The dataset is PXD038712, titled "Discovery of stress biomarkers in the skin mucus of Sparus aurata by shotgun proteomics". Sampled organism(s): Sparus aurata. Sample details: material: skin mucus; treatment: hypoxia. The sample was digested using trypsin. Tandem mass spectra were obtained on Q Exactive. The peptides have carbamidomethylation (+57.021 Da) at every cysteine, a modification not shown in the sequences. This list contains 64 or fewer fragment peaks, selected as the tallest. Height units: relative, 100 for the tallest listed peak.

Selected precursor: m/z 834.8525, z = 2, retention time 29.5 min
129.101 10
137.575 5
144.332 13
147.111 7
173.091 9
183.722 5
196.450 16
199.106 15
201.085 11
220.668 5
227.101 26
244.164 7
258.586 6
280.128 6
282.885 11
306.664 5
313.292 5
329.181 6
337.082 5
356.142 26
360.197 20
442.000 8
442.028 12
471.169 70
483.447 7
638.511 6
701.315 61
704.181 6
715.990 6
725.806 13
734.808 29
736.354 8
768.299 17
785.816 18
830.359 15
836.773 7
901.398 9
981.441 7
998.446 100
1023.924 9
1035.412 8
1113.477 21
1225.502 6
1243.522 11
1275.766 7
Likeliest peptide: EAPEEDPAEPEDAGGR - 90%
Modified residues: none; Molecular formula: C67H101N19O31; Matched intensity: 66%; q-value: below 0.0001; Species: Sparus aurata; Precursor neutral mass: 1667.690 Da
Explained peaks: 360.197: y4; 701.315: y7; 830.359: y8; 901.398: y9; 998.446: y10; 1113.477: y11; 734.808: y14²⁺; 201.085: b2; 768.299: b7; 725.806: y14-H2O²⁺; 280.128: b3-H2O; 173.091: a2; 199.106: int(PE-CO); 227.101: int(PE); 356.142: int(PEE); 471.169: int(PEED)